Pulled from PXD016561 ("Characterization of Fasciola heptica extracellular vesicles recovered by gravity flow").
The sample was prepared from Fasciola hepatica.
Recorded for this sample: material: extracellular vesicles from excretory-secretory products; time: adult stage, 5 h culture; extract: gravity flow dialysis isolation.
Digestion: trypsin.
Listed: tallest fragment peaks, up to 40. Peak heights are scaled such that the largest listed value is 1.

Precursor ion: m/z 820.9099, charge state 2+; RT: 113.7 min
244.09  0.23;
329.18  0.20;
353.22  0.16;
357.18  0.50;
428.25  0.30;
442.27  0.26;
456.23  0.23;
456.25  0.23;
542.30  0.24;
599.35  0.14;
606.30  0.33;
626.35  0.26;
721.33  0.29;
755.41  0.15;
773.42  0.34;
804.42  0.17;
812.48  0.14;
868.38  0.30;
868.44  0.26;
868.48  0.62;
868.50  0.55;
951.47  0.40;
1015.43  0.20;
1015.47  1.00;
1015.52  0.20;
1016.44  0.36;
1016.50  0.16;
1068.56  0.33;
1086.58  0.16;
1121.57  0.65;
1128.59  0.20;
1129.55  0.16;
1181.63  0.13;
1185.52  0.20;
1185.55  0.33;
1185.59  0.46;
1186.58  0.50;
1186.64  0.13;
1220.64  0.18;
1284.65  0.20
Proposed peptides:
- LDQVGIFFDGM(ox)NLR | 90%
Formula: C73H113N19O22S
Intensity explained: 42%
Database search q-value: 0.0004
Protein: ATP-binding cassette sub-family B member (D915_001064, A0A4E0RJ38)
Location: 809-822
Protein's organism: Fasciola hepatica
Ion assignments:
a3: 329.18
b3: 357.18
a4: 428.25
b4: 456.25
y5-CH4SO: 542.30
y5: 606.30
b6: 626.35
y6: 721.33
b7-H2O: 755.41
b7: 773.42
y8-CH4SO: 951.47
y8: 1015.47
y10: 1185.55
y11-CH4SO: 1220.64
y11: 1284.65